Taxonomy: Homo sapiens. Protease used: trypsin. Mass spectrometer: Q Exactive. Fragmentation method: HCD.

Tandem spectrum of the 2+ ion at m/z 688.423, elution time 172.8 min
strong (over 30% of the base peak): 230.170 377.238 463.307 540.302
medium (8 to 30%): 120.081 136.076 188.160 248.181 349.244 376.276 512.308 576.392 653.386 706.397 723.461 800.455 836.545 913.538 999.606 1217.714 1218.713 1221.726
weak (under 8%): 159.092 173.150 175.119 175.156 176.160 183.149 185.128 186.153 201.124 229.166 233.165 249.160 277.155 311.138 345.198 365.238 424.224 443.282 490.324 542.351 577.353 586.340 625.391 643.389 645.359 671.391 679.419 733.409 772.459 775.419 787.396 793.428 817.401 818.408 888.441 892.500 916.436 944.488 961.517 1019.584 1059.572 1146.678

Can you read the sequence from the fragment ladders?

The neutral mass calculated from the precursor m/z 688.423 and charge 2+ is 1374.831 Da.

Reading from the C-terminal end, the y series starts at water plus a proton (19.018):
y1 376.276: +357.258 = K(+229.16)
y2 463.307: +87.031 = S
y3 576.392: +113.085 = L/I
y4 723.461: +147.069 = F
y5 836.545: +113.084 = L/I
y6 999.606: +163.061 = Y
Difference between MH+ and the last y ion: 376.23 = F with the terminal +229.16

b series read N-terminus first; origin at a proton (1.007):
b1 377.238: +376.231 = F with the terminal +229.16
b2 540.302: +163.064 = Y
b3 653.386: +113.084 = L/I
b4 800.455: +147.069 = F
b5 913.538: +113.083 = L/I
MH+ minus water minus the last b ion: 444.29 = a gap, perhaps K(+229.16) + S

Answer: the peptide is (+229.16)-FYLFLSK(+229.16), with calculated mass 1374.832 Da. The ladders do not distinguish L from I.

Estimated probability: 99%
Annotated peaks: 376.276 [y1 +K(+229.16)]; 463.307 [y2 +S]; 576.392 [y3 +L]; 723.461 [y4 +F]; 836.545 [y5 +L]; 999.606 [y6 +Y]; 377.238 [b1 +(+229.16)-F]; 540.302 [b2 +Y]; 653.386 [b3 +L]; 800.455 [b4 +F]; 913.538 [b5 +L]; 349.244 [a1]; 512.308 [a2]; 625.391 [a3]; 772.459 [a4]; 679.419 [prec-H2O^2+]; 201.124 [int LS]; 249.160 [int YL-CO]; 277.155 [int YL]; 424.224 [int YLF]; 120.081 [imm F]; 136.076 [imm Y]; 230.170 [tag ion]
Probable co-eluting peptide: (+229.16)-FLSESVLAVAGDEEVIR, 3+, precursor 688.38. Ions: 175.119 [y1]; 490.324 [b2]; 577.353 [b3]; 645.359 [y5]; 706.397 [b4]; 793.428 [b5]; 817.401 [y7]; 888.441 [y8]; 892.500 [b6]